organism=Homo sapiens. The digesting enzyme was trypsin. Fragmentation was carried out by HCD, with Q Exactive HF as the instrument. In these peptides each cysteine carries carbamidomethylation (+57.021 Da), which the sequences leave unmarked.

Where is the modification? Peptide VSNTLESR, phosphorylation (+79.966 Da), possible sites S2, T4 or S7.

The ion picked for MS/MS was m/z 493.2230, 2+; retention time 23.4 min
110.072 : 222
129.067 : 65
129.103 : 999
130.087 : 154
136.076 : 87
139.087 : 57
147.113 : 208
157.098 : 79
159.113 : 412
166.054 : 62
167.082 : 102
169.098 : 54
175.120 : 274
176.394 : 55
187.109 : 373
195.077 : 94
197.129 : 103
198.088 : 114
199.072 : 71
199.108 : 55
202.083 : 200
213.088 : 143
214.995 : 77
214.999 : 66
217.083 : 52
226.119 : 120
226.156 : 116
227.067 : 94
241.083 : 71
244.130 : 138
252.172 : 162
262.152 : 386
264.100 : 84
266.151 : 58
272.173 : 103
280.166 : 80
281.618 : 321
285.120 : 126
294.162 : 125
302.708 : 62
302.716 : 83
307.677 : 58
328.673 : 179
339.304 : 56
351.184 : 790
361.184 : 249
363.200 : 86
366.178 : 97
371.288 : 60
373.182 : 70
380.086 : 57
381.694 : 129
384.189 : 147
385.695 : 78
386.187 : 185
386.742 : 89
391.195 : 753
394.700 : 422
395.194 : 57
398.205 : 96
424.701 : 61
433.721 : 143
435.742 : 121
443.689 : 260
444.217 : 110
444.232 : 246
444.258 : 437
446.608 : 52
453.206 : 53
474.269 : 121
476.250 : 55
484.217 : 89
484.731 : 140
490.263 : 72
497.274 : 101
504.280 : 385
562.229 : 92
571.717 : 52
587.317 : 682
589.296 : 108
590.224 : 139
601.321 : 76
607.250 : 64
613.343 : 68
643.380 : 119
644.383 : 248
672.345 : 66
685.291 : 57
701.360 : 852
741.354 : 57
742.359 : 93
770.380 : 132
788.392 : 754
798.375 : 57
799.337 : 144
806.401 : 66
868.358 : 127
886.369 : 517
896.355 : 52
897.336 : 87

The modification must be on T4, not on S2, to fit b2 at 187.109, y5 at 685.291 and y6 at 799.337. With the modification on T4 there is a fit to y2 at 262.152, y3 at 391.195 and y4 at 504.280; with it on S7 there is not. The modified site is T4, giving VSNT[Phospho]LESR.

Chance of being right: 99%
Peak assignments:
mz,ion
159.113,a2
169.098,b2-H2O
175.120,y1
187.109,b2
199.072,int. ES-H2O
202.083,int. SN
217.083,int. ES
244.130,y4-NH3^2
262.152,y2
294.162,y5-H3PO4^2
351.184,y6-H3PO4^2
373.182,y3-H2O
384.189,b4-H3PO4
391.195,y3
394.700,y7-H3PO4^2
443.689,y7^2
444.232,parent-H3PO4^2
484.217,parent-H2O^2
497.274,b5-H3PO4
504.280,y4
587.317,y5-H3PO4
685.291,y5
701.360,y6-H3PO4
788.392,y7-H3PO4
799.337,y6
868.358,y7-H2O
886.369,y7